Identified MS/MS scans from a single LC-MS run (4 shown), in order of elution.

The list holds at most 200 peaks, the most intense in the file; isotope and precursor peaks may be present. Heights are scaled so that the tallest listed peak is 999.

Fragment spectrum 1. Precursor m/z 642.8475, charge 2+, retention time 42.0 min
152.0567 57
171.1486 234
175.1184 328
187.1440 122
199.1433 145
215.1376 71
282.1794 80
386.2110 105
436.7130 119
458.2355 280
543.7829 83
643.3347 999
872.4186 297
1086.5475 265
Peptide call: VVTINDGKPGER
Estimated confidence: fairly high, 90%
Elemental formula: C54H93N17O19; Precursor error: -2.3 ppm; Precursor neutral mass: 1283.680 Da
Assignments: y1 175.1184, y4 458.2355, y8 872.4186, y8++ 436.7130, y10 1086.5475, y10++ 543.7829, b2 199.1433, b3-H2O 282.1794, a2 171.1486, internal-TI-CO 187.1440, internal-TI 215.1376

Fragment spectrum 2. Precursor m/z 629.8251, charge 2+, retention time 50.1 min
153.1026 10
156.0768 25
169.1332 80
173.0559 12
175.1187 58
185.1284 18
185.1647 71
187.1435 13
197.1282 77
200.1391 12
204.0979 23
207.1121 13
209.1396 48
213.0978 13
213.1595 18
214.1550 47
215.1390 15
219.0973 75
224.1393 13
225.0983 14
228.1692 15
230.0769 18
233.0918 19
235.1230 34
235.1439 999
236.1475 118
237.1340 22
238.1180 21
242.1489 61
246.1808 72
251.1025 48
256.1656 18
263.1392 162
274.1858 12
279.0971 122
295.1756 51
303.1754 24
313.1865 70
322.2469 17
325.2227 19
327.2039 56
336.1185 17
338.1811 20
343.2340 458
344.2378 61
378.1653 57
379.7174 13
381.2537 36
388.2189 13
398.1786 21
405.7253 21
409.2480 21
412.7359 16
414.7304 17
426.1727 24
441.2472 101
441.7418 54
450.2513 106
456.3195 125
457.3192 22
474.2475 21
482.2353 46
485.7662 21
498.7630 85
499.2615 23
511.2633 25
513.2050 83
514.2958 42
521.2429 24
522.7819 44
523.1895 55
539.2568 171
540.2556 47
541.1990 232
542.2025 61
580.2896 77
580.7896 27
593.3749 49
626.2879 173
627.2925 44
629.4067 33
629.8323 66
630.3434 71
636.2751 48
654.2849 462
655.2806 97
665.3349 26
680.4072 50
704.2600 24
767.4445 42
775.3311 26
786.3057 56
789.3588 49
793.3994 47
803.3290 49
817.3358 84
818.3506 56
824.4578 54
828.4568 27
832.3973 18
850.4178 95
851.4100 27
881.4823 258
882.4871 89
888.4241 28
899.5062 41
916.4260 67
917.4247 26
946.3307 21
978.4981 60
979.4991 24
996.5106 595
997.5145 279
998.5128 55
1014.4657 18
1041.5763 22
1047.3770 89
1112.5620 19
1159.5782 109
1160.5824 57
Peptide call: VYDGGSSHLPVK
Estimated confidence: high, 99%
Elemental formula: C56H87N15O18; Precursor error: +0.2 ppm; Precursor neutral mass: 1257.636 Da
Assignments: y2 246.1808, y3 343.2340, y4 456.3195, y5 593.3749, y6 680.4072, y7 767.4445, y8 824.4578, y8++ 412.7359, y9 881.4823, y9++ 441.2472, y10 996.5106, y10++ 498.7630, y11 1159.5782, y11++ 580.2896, b2 263.1392, b3 378.1653, b8 803.3290, b9 916.4260, y2-H2O 228.1692, y3-H2O 325.2227, y10-H2O 978.4981, a2 235.1439, a9 888.4241, internal-PV-CO 169.1332, internal-DG 173.0559, internal-PV 197.1282, internal-SH 225.0983, internal-DGG 230.0769, internal-YD-CO 251.1025, internal-YD 279.0971, internal-YDG 336.1185, internal-SHL 338.1811, a2 isotope 236.1475, y3 isotope 344.2378, y4 isotope 457.3192, y10++ isotope 499.2615, y11++ isotope 580.7896, y9 isotope 882.4871, b9 isotope 917.4247, y10-H2O isotope 979.4991, y10 isotope 997.5145, y10 2nd isotope 998.5128, y11 isotope 1160.5824
Probably co-isolated: LVTC[Carbamidomethyl]C[Carbamidomethyl]YC[Carbamidomethyl]GAR (2+), giving y1 175.1187, b2 213.1595, y3 303.1754, y6 786.3057, y7 946.3307, y8 1047.3770

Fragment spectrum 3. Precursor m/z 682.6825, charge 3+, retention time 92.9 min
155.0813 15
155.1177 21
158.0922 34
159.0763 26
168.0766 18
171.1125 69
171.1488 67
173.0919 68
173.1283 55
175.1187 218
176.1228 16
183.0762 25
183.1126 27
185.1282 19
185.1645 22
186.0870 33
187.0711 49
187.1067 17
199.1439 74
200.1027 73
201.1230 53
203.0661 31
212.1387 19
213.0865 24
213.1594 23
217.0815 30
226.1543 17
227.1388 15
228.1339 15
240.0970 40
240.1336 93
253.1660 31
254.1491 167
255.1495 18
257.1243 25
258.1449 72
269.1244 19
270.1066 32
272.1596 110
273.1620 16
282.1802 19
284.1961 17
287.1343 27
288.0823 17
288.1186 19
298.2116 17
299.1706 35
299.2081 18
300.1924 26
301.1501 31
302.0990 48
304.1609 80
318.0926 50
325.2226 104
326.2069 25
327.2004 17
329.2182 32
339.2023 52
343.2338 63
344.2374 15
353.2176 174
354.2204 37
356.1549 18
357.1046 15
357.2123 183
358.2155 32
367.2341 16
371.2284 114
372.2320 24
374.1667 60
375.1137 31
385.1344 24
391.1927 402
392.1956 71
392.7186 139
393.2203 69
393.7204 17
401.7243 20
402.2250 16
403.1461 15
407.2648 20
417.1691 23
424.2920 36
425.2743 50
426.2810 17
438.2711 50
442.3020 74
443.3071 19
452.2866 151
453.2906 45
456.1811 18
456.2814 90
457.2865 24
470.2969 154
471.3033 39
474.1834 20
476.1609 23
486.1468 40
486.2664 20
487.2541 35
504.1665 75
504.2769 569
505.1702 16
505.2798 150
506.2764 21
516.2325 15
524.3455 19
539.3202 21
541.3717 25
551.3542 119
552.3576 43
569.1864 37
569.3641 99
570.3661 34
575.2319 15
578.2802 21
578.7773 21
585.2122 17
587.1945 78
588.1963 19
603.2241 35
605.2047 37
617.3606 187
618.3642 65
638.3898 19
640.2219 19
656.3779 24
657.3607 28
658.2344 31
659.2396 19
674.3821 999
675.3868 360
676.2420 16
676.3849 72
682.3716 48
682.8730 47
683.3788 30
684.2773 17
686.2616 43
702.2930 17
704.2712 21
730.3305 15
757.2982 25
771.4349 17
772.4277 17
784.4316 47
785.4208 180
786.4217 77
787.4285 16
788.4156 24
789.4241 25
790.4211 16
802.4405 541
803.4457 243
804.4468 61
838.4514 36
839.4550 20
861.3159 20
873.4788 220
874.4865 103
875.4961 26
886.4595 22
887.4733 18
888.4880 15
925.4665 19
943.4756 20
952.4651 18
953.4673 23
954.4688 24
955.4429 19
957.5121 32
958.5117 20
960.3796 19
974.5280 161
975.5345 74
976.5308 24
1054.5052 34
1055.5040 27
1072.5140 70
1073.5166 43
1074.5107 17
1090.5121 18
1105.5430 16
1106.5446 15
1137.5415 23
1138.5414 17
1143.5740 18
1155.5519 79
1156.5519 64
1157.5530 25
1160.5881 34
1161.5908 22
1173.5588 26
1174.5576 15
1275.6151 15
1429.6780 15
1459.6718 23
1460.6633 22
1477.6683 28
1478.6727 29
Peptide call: IGTVVVSDDGETAQGILSER
Estimated confidence: high, 99%
Elemental formula: C85H144N24O34; Precursor error: -1.0 ppm; Precursor neutral mass: 2045.026 Da
Assignments: y1 175.1187, y2 304.1609, y3 391.1927, y4 504.2769, y5 617.3606, y6 674.3821, y7 802.4405, y7++ 401.7243, y8 873.4788, y9 974.5280, y11 1160.5881, y12 1275.6151, y14 1477.6683, b2 171.1125, b3 272.1596, b4 371.2284, b5 470.2969, b6 569.3641, b10 943.4756, b11 1072.5140, b12 1173.5588, b15 1429.6780, y1-NH3 158.0922, y2-NH3 287.1343, y3-NH3 374.1667, y4-H2O 486.2664, y4-NH3 487.2541, y6-H2O 656.3779, y6-NH3 657.3607, y7-H2O 784.4316, y7-NH3 785.4208, y7-H2O++ 392.7186, y14-H2O 1459.6718, y14-H2O++ 730.3305, b3-H2O 254.1491, b4-H2O 353.2176, b5-H2O 452.2866, b6-H2O 551.3542, b7-H2O 638.3898, b10-H2O 925.4665, b11-H2O 1054.5052, b12-H2O 1155.5519, a4 343.2338, a5 442.3020, a6 541.3717, internal-TA-H2O 155.0813, internal-GT 159.0763, internal-VV-CO 171.1488, internal-TA 173.0919, internal-TV-CO 173.1283, internal-TV-H2O 183.1126, internal-QG 186.0870, internal-GE 187.0711, internal-VS 187.1067, internal-VV 199.1439, internal-AQ 200.1027, internal-TV 201.1230, internal-SD 203.0661, internal-SE 217.0815, internal-GTV-H2O 240.1336, internal-AQG 257.1243, internal-GTV 258.1449, internal-GET-H2O 270.1066, internal-TVV-H2O 282.1802, internal-GIL 284.1961, internal-DDG 288.0823, internal-GET 288.1186, internal-VVV 298.2116, internal-QGI 299.1706, internal-TVV 300.1924, internal-TAQ 301.1501, internal-DGE 302.0990, internal-SDD 318.0926, internal-GTVV 357.2123, internal-SDDG 375.1137, internal-DGET 403.1461, y1 isotope 176.1228, b3-H2O isotope 255.1495, b3 isotope 273.1620, a4 isotope 344.2374, b4-H2O isotope 354.2204, internal-GTVV isotope 358.2155, b4 isotope 372.2320, y3 isotope 392.1956, y7-H2O++ isotope 393.2203, y7-H2O++ 2nd isotope 393.7204, y7++ isotope 402.2250, a5 isotope 443.3071, b5-H2O isotope 453.2906, b5 isotope 471.3033, y4 isotope 505.2798, b6-H2O isotope 552.3576, b6 isotope 570.3661, y5 isotope 618.3642, y6 isotope 675.3868, y6 2nd isotope 676.3849, y7-NH3 isotope 786.4217, y7-NH3 2nd isotope 787.4285, y7 isotope 803.4457, y7 2nd isotope 804.4468, y8 isotope 874.4865, y8 2nd isotope 875.4961, y9 isotope 975.5345, y9 2nd isotope 976.5308, b11-H2O isotope 1055.5040, b11 isotope 1073.5166, b11 2nd isotope 1074.5107, b12-H2O isotope 1156.5519, b12-H2O 2nd isotope 1157.5530, y11 isotope 1161.5908, b12 isotope 1174.5576, y14-H2O isotope 1460.6633, y14 isotope 1478.6727

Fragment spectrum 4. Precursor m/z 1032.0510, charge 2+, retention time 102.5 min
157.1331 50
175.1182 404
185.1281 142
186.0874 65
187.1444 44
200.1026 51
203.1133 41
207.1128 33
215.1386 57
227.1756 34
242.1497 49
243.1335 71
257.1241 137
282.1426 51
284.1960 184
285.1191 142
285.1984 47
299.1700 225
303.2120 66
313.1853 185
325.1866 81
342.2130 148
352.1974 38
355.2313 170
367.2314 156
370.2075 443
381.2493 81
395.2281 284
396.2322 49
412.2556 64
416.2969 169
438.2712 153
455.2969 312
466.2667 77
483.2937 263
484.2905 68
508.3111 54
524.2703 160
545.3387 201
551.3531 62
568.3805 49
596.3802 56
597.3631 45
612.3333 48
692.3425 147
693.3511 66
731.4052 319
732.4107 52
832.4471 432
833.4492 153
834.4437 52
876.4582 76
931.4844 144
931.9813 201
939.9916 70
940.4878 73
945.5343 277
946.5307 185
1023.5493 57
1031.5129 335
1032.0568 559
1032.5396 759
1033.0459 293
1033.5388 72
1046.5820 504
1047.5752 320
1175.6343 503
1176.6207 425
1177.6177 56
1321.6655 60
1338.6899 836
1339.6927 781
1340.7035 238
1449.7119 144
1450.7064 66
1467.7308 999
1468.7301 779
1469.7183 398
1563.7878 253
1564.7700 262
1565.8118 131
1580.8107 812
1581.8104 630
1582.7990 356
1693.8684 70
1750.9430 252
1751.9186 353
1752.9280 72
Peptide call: LAQGLLEYETLTGEEIKR
Estimated confidence: high, 99%
Elemental formula: C91H151N23O31; Precursor error: -3.5 ppm; Precursor neutral mass: 2062.087 Da
Assignments: y1 175.1182, y2 303.2120, y3 416.2969, y4 545.3387, y6 731.4052, y7 832.4471, y8 945.5343, y9 1046.5820, y10 1175.6343, y11 1338.6899, y12 1467.7308, y13 1580.8107, y16++ 939.9916, b2 185.1281, b3 313.1853, b4 370.2075, b5 483.2937, b6 596.3802, y11-NH3 1321.6655, y12-H2O 1449.7119, y13-NH3 1563.7878, y16-NH3++ 931.4844, b4-H2O 352.1974, b5-NH3 466.2667, a2 157.1331, a4 342.2130, a5 455.2969, a6 568.3805, precursor-NH3++ 1023.5493, precursor++ 1032.0568, internal-QG 186.0874, internal-TL-CO 187.1444, internal-AQ 200.1026, internal-TL 215.1386, internal-LL 227.1756, internal-LE 243.1335, internal-AQG 257.1241, internal-GLL 284.1960, internal-QGL 299.1700, internal-QGLL 412.2556, internal-GLL isotope 285.1984, y6 isotope 732.4107, y7 isotope 833.4492, y16-NH3++ isotope 931.9813, y16++ isotope 940.4878, y8 isotope 946.5307, y11 isotope 1339.6927, y11 2nd isotope 1340.7035, y12-H2O isotope 1450.7064, y12 isotope 1468.7301, y13 isotope 1581.8104

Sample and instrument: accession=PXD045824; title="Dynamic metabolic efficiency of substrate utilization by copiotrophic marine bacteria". Organisms in this study: Alteromonas macleodii and Ruegeria pomeroyi DSS-3. Sample conditions: strain: DSS-3; material: cells; medium: acetate. The proteins were cleaved with trypsin. Tandem mass spectra were obtained on Orbitrap Fusion.